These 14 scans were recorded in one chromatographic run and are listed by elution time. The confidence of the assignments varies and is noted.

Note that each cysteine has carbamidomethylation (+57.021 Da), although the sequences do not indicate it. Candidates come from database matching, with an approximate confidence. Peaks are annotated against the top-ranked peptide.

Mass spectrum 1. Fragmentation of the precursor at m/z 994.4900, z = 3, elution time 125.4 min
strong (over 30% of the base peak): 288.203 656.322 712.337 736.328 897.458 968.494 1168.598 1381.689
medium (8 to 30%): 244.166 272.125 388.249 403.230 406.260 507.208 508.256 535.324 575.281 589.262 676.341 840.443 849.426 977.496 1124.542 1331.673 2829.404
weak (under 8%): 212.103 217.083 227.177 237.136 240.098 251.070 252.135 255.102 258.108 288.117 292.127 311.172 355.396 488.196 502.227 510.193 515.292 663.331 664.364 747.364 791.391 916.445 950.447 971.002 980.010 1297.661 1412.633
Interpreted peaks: 288.203 y(2) +LR, 403.230 y(3) +D, 575.281 y(5) +GD, 712.337 y(6) +H, 840.443 y(7) +K, 897.458 y(8) +G, 968.494 y(9) +A, 1168.598 y(11) +SL, 980.010 y(17)^2, 272.125 b(3) +AEA, 488.196 b(5) +ES, 971.002 y(17)-H2O^2
First choice: AEAESMYQIKYEELQSLAGKHGDDLR
Estimated probability: 90%
Other possibilities: none

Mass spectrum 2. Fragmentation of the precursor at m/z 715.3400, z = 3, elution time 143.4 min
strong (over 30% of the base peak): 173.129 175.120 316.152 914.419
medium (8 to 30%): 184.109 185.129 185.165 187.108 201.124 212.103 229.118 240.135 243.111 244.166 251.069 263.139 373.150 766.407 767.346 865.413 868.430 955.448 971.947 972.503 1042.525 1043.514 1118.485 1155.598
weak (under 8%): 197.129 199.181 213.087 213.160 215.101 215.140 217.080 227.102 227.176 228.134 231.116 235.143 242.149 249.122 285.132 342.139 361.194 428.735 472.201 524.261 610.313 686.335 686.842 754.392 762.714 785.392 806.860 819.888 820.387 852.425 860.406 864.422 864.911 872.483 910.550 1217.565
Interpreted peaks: 175.120 y(1) +R, 361.194 y(2) +W, 524.261 y(3) +Y, 767.346 y(5) +NE, 914.419 y(6) +F, 1042.525 y(7) +K, 1155.598 y(8) +L, 686.335 y(10)^2 +SE, 864.911 y(13)^2 +NQD, 971.947 y(15)^2 +DV, 201.124 b(2) +SL, 316.152 b(3) +D, 173.129 a(2), 187.108 internal DV-CO, 215.101 internal DV, 217.080 internal SE, 229.118 internal LD, 243.111 internal NQ, 686.842 y(10)^2 isotope, 865.413 y(13)^2 isotope
First choice: SLDVNQDSELKFNEYWR via the M+1 peak
Estimated probability: 85%
Other possibilities: none

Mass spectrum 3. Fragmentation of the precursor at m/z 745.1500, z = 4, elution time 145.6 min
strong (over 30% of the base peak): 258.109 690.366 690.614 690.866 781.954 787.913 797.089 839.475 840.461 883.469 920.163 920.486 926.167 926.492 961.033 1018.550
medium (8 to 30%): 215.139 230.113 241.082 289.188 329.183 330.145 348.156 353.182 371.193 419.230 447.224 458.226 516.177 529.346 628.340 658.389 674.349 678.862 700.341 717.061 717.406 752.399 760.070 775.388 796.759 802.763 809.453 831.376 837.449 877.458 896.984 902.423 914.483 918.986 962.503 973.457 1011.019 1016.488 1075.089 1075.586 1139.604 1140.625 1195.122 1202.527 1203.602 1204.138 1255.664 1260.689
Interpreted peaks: 529.346 y(5), 658.389 y(6) +E, 781.954 y(13)^2, 839.475 y(14)^2 +D, 896.984 y(15)^2 +D, 961.033 y(16)^2 +K, 1018.550 y(17)^2 +D, 1075.089 y(18)^2 +L, 717.061 y(18)^3, 1139.604 y(19)^2 +E, 760.070 y(19)^3, 802.763 y(20)^3 +Q, 840.461 y(21)^3 +I, 883.469 y(22)^3 +E, 926.167 y(23)^3 +Q, 329.183 b(3) +SIQ, 458.226 b(4) +E, 1195.122 y(20)-NH3^2, 353.182 internal IQE-H2O, 371.193 internal IQE, 1075.586 y(18)^2 isotope
First choice: SIQEIQELDKDDESLRKYKEALLGR via the M+1 peak
Estimated probability: 90%
Other possibilities: none

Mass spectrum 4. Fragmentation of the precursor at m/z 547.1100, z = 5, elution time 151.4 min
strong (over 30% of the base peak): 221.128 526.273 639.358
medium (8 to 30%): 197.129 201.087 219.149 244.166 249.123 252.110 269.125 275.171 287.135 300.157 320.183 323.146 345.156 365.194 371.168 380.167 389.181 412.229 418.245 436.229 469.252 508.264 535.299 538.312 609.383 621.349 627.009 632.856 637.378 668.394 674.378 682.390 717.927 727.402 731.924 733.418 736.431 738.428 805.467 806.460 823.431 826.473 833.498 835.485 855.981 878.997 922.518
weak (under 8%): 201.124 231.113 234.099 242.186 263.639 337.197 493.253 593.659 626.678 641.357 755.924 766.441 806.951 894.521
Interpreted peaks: 275.171 y(3) +AGK, 412.229 y(4) +H, 469.252 y(5) +G, 526.273 y(6) +G, 263.639 y(6)^2, 639.358 y(7) +I, 320.183 y(7)^2, 738.428 y(8) +V, 835.485 y(9) +P, 418.245 y(9)^2, 736.431 y(15)^2, 878.997 y(18)^2 +GLD, 733.418 y(22)^3, 766.441 y(23)^3 +V, 287.135 b(3) +ANT, 269.125 b(3)-H2O, 252.110 internal GGH, 300.157 internal VAE, 323.146 internal GGHA, 365.194 internal IGGH, 538.312 internal PARVN, 637.378 internal PARVNV
First choice: ANTFVAELKGLDPARVNVPVIGGHAGK via the M+1 peak
Estimated probability: 90%
Other possibilities: none

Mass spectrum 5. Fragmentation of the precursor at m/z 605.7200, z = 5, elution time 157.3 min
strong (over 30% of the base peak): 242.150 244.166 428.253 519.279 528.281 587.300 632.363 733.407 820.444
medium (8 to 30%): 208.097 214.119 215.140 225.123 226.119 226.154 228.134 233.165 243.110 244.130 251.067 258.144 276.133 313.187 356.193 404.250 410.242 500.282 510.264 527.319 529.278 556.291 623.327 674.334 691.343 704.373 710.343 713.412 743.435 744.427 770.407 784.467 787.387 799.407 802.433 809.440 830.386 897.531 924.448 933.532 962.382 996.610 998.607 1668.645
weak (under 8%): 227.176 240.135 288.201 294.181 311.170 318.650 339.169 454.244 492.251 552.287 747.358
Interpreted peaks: 404.250 y(3) +KEK, 519.279 y(4) +D, 632.363 y(5) +L, 733.407 y(6) +T, 820.444 y(7) +S, 933.532 y(8) +I, 242.150 b(2) +IQ, 356.193 b(3) +N, 258.144 y(2)-H2O, 802.433 y(7)-H2O, 704.373 y(13)-NH3^2, 225.123 b(2)-NH3, 339.169 b(3)-NH3
First choice: IQNIGEQGHMALLGHSLGAYISTLDKEK via the M+1 peak
Estimated probability: 90%
Other possibilities: none

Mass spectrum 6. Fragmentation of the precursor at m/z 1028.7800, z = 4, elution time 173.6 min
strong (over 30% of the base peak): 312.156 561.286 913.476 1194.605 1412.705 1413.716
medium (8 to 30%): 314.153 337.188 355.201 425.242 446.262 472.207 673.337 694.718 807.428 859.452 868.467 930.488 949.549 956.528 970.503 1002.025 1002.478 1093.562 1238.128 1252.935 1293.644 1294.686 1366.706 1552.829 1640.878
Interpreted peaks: 446.262 y(4), 561.286 y(5) +D, 859.452 y(9), 930.488 y(10) +A, 1093.562 y(11) +Y, 1194.605 y(12) +T, 1640.878 y(16), 1002.025 y(19)^2 +PQH, 312.156 b(3) +PVD, 425.242 b(4) +L, 913.476 b(8), 970.503 b(9) +G, 1412.705 y(14)-H2O, 1413.716 y(14)-NH3, 355.201 internal SGPL, 472.207 internal QEVD
First choice: PVDLSKWSGPLSLQEVDEQPQHPLHVTYAGAAVDELGK via the M+1 peak
Estimated probability: 90%
Other possibilities: none

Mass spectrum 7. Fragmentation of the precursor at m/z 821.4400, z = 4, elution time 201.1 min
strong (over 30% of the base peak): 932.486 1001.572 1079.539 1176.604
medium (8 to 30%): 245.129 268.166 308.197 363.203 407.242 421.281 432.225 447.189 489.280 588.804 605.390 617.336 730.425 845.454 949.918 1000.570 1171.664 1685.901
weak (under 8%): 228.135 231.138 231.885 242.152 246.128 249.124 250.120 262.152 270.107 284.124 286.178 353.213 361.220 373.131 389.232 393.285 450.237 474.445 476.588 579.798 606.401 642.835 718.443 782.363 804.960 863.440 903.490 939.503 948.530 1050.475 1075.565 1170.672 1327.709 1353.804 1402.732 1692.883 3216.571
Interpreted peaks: 262.152 y(2) +SR, 361.220 y(3) +V, 489.280 y(4) +Q, 617.336 y(5) +Q, 730.425 y(6) +L, 845.454 y(7) +D, 932.486 y(8) +S, 1079.539 y(9) +F, 1176.604 y(10) +P, 588.804 y(10)^2, 308.197 b(3) +LPP, 421.281 b(4) +L, 718.443 b(7) +PSL, 804.960 b(15)^2, 948.530 b(18)^2 +ASE, 245.129 y(2)-NH3, 579.798 y(10)-H2O^2, 939.503 b(18)-H2O^2, 393.285 a(4), 228.135 internal QV, 242.152 internal LQ, 447.189 internal PFSD
First choice: LPPLPSLTSQPHQVLASEPIPFSDLQQVSR via the M+1 peak
Estimated probability: 75%
Other possibilities: LPPLPSLTSQPHQ[Deamidated]VLASEPIPFSDLQQVSR (prob. 5%); LPPLPSLTSQ[Deamidated]PHQVLASEPIPFSDLQQVSR (prob. 5%)

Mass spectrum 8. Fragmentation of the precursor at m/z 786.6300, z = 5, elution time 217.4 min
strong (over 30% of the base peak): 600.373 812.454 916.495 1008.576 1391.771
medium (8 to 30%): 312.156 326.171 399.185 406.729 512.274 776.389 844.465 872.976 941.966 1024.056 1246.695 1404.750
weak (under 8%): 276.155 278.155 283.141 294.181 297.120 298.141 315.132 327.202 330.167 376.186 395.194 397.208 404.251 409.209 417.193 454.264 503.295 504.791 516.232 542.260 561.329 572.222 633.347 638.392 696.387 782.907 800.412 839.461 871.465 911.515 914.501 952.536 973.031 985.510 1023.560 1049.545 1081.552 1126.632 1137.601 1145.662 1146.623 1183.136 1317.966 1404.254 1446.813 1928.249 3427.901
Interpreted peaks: 276.155 y(2) +EK, 404.251 y(3) +K, 600.373 y(5) +PV, 812.454 y(7) +PD, 406.729 y(7)^2, 911.515 y(8) +V, 1008.576 y(9) +P, 504.791 y(9)^2, 561.329 y(10)^2 +I, 1446.813 y(13) +PLD, 330.167 b(3) +ISE, 776.389 b(7), 985.510 b(18)^2, 1404.750 b(26)^2, 312.156 b(3)-H2O, 871.465 b(8)-H2O, 294.181 internal PVP, 297.120 internal EAN-H2O, 298.141 internal EPA, 315.132 internal EAN, 326.171 internal PLD, 397.208 internal PALN[Deamidated], 409.209 internal PVPD, 454.264 internal PVKE
First choice: ISELDAFLKEPALN[Deamidated]EANLSNLKAPLDIPVPDPVKEK
Estimated probability: 40%
Other possibilities: ISELDAFLKEPALNEAN[Deamidated]LSNLKAPLDIPVPDPVKEK (prob. 35%); ISELDAFLKEPALNEANLSNLKAPLDIPVPDPVKEK via the M+1 peak (prob. 10%); ISELDAFLKEPALNEANLSN[Deamidated]LKAPLDIPVPDPVKEK (prob. 5%)

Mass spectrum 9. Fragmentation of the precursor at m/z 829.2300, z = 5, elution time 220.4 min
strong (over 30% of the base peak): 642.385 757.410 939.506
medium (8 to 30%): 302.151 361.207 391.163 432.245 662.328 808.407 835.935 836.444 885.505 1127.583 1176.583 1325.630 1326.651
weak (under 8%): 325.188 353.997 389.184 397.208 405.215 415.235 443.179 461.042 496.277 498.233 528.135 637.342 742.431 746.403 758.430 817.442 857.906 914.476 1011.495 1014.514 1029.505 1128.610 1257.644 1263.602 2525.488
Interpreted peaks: 361.207 y(3) +VDK, 432.245 y(4) +A, 642.385 y(6) +PL, 757.410 y(7) +D, 885.505 y(8) +K, 1128.610 y(10) +N[Deamidated]Q, 1257.644 y(11) +E, 836.444 y(15)^2, 391.163 b(4), 1325.630 b(12), 302.151 internal FPG, 389.184 internal MEK, 397.208 internal DPLA, 405.215 internal KEF, 415.235 internal PGFL, 496.277 internal PLAVD
First choice: FAGDKGYLTKEDLRVLMEKEFPGFLEN[Deamidated]QKDPLAVDK
Estimated probability: 50%
Other possibilities: FAGDKGYLTKEDLRVLMEKEFPGFLENQ[Deamidated]KDPLAVDK (prob. 40%)
Same sequence; the site is what is uncertain.

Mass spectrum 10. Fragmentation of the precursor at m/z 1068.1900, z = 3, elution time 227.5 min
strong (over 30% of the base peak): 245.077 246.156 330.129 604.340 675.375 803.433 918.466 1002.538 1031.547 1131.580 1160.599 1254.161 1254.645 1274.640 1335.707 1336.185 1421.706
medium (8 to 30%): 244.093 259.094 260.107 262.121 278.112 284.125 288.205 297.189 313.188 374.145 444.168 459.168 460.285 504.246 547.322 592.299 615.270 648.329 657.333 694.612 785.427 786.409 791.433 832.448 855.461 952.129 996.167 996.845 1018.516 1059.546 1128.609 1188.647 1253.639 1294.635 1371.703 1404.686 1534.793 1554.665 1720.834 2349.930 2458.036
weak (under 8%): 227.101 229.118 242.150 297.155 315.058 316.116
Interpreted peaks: 246.156 y(2) +AR, 460.285 y(4) +TL, 547.322 y(5) +S, 604.340 y(6) +G, 675.375 y(7) +A, 803.433 y(8) +Q, 918.466 y(9) +D, 1031.547 y(10) +L, 1160.599 y(11) +E, 1274.640 y(12) +N, 1421.706 y(13) +F, 1534.793 y(14) +I, 855.461 b(8), 1002.538 b(9) +F, 1131.580 b(10) +E, 1294.635 b(11) +Y, 785.427 y(8)-H2O, 786.409 y(8)-NH3, 1404.686 y(13)-NH3, 229.118 internal VE, 242.150 internal QI, 244.093 internal NE, 259.094 internal EE, 260.107 internal MQ, 262.121 internal FN, 278.112 internal YN, 330.129 internal EEA, 504.246 internal IFNE
First choice: IVEEANKAFEYNMQIFNELDQAGSTLAR via the M+1 peak
Estimated probability: 75%
Other possibilities: IVEEANKAFEYN[Deamidated]MQIFNELDQAGSTLAR (prob. 10%); IVEEANKAFEYNMQ[Deamidated]IFNELDQAGSTLAR (prob. 5%)

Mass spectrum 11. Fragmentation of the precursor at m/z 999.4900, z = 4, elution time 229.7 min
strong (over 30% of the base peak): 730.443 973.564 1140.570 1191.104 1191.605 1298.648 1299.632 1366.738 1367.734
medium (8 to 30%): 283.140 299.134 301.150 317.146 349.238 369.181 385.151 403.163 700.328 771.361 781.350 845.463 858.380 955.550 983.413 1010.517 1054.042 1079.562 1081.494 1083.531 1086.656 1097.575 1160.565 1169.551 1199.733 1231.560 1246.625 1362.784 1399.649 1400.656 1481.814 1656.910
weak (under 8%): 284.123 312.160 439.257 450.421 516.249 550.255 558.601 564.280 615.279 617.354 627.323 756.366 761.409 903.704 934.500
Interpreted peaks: 617.354 y(4), 730.443 y(5) +L, 845.463 y(6) +D, 973.564 y(7) +K, 1086.656 y(8) +L, 1199.733 y(9) +L, 1362.784 y(10) +Y, 1656.910 y(12) +YM, 1140.570 y(18)^2, 1191.104 y(19)^2 +T, 1298.648 y(21)^2 +SQ, 301.150 b(3) +NSV, 955.550 y(7)-H2O, 1246.625 y(20)-NH3^2, 283.140 b(3)-H2O, 284.123 b(3)-NH3, 983.413 b(9)-NH3, 1081.494 b(10)-H2O, 299.134 internal SQT-H2O, 317.146 internal SQT, 1191.605 y(19)^2 isotope
First choice: NSVDELNNNVEAVSQTSSSSFQYMYLLKDLWQKR via the M+1 peak
Estimated probability: 80%
Other possibilities: none

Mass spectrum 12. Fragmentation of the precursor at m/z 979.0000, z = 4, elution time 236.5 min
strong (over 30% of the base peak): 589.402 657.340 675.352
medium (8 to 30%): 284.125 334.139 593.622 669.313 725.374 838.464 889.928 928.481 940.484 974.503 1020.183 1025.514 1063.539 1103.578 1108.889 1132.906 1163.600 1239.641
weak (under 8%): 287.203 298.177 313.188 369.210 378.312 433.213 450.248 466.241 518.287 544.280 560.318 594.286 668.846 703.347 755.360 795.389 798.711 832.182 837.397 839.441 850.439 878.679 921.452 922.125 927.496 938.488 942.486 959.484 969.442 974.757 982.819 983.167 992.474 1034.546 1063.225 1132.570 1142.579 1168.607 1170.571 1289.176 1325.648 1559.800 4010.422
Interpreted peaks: 466.241 y(3) +YQR, 837.397 y(6) +NQE, 669.313 y(10)^2, 889.928 y(14)^2, 593.622 y(14)^3, 921.452 y(24)^3, 982.819 y(26)^3 +AL, 1025.514 y(27)^3 +Q, 1108.889 y(29)^3 +HI, 1132.570 y(30)^3 +A, 725.374 b(7), 838.464 b(8) +I, 974.503 p-NH3^4, 313.188 internal AQL, 450.248 internal QLAH, 974.757 p-NH3^4 isotope, 1132.906 y(30)^3 isotope
First choice: FGAQLAHIQALISGIEAQLGDVRADSERQNQEYQR via the M+1 peak
Estimated probability: 65%
Other possibilities: FGAQLAHIQALISGIEAQ[Deamidated]LGDVRADSERQNQEYQR (prob. 20%)
Either deamidation, or the instrument picked a heavier isotope.

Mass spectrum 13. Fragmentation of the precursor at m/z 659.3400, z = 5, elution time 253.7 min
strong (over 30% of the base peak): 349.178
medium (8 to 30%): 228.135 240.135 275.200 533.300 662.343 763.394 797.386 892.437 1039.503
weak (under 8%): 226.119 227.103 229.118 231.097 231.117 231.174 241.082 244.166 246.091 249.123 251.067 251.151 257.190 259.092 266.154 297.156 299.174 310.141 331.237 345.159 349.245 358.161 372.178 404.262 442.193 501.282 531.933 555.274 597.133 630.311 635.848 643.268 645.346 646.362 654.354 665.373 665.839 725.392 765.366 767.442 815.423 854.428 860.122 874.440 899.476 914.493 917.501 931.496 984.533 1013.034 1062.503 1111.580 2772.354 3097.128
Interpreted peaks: 404.262 y(3) +TRK, 533.300 y(4) +E, 662.343 y(5) +E, 763.394 y(6) +T, 892.437 y(7) +E, 1039.503 y(8) +F, 797.386 y(13)^2, 531.933 y(13)^3, 228.135 b(2) +IN, 635.848 b(11)^2, 874.440 y(7)-H2O, 345.159 internal NMV, 358.161 internal VEE, 372.178 internal EEL, 442.193 internal PETN, 555.274 internal PETNL
First choice: INMVEELEKALGMKLPETNLFETEETRK
Estimated probability: 90%
Other possibilities: none

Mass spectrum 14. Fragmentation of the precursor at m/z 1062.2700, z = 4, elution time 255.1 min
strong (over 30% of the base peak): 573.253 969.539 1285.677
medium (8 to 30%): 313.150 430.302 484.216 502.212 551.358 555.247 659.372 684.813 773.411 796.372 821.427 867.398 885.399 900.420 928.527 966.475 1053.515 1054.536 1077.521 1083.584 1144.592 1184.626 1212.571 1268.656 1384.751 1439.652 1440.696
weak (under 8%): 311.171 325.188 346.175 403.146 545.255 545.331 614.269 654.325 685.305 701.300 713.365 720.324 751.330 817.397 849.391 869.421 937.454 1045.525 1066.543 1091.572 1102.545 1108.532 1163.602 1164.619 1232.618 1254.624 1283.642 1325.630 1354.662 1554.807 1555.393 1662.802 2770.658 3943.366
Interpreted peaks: 430.302 y(4), 545.331 y(5) +D, 659.372 y(6) +N, 773.411 y(7) +N, 969.539 y(9) +PV, 1083.584 y(10) +N, 1184.626 y(11) +T, 1285.677 y(12) +T, 1384.751 y(13) +V, 1354.662 y(25)^2, 502.212 b(5), 573.253 b(6) +A, 885.399 b(9) +PNT, 1439.652 b(14), 1066.543 y(10)-NH3, 1268.656 y(12)-NH3, 555.247 b(6)-H2O, 867.398 b(9)-H2O, 545.255 a(6), 311.171 internal NPV, 313.150 internal PNT, 403.146 internal TDAD, 654.325 internal PAWEAV
First choice: VTDADAPNTPAWEAVYTILN[Deamidated]DDGGQFVVTTNPVNNDGILK
Estimated probability: 35%
Other possibilities: VTDADAPNTPAWEAVYTILNDDGGQFVVTTNPVNNDGILK via the M+1 peak (prob. 30%); VTDADAPNTPAWEAVYTILNDDGGQ[Deamidated]FVVTTNPVNNDGILK (prob. 25%)

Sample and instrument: Organism(s): Homo sapiens. The sample: material: colon mucosa biopsy (sigmoid); clinical group: ulcerative colitis (non-inflamed tissue); method: nanoLC C18, Q Exactive Plus, positive DDA, label-free. Enzyme: trypsin. MS/MS fragmentation: HCD.